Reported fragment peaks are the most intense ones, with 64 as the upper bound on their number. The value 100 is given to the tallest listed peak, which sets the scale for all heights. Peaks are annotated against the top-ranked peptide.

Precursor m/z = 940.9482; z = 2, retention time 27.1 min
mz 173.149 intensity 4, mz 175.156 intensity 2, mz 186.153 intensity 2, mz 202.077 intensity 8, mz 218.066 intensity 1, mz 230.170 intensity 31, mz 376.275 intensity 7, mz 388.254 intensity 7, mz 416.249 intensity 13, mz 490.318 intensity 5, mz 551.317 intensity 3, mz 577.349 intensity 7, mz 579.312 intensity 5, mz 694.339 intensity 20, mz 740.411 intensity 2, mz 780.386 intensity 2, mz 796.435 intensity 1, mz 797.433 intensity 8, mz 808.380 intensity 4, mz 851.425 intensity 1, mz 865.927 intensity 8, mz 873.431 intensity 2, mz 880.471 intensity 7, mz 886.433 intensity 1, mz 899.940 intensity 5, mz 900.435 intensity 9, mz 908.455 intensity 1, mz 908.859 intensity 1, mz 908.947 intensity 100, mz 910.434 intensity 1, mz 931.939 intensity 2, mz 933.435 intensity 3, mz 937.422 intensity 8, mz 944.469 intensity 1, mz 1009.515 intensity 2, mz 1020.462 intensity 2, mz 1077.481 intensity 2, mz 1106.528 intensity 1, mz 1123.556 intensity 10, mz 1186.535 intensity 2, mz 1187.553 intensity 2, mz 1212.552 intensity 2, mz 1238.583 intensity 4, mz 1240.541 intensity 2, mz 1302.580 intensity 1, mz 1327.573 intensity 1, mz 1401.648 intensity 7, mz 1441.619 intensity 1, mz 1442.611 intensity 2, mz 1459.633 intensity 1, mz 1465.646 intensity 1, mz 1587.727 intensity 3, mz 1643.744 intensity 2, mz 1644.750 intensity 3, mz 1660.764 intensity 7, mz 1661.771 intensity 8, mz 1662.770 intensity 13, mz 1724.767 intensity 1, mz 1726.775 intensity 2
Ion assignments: intact tag 230.170, y1 376.275, a1 388.254, b1 416.249, y2 490.318, a2 551.317, y3 577.349, b2 579.312, b3 694.339, y4 740.411, a4 780.386, y5 797.433, b4 808.380, y6-64 880.471, p-64(2+) 908.947, p-18(2+) 931.939, b5 937.422, y6 944.469, y7-64 1009.515, b6-64 1020.462, b7-64 1077.481, y8-64 1123.556, y8 1187.553, y9-64 1238.583, b8-64 1240.541, y9 1302.580, b9-64 1327.573, y10-64 1401.648, b10-64 1441.619, b10-64 isotope 1442.611, y10 1465.646
Suggested sequence: [TMT6plex]-WYDNEM[Oxidation]GYSNK[TMT6plex] (99%)
PTMs: a TMT 6/10/11-plex tag on the N-terminus, oxidation on M6 and a TMT 6/10/11-plex tag on K11; Molecular formula: C78[13C]8H123N17[15N]2O26S; Calculated monoisotopic mass: 1879.8816 Da; Mass error: +0.1 ppm; Share of listed intensity explained: 74%; Cleavage: one end was not made by the enzyme; Order not fixed by the main ion series: none

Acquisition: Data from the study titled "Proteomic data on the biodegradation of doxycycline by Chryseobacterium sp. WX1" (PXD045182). Biological source: Chryseobacterium sp. P567. Digestion enzyme: trypsin. Mass spectrometer Orbitrap Exploris 480, fragmentation HCD.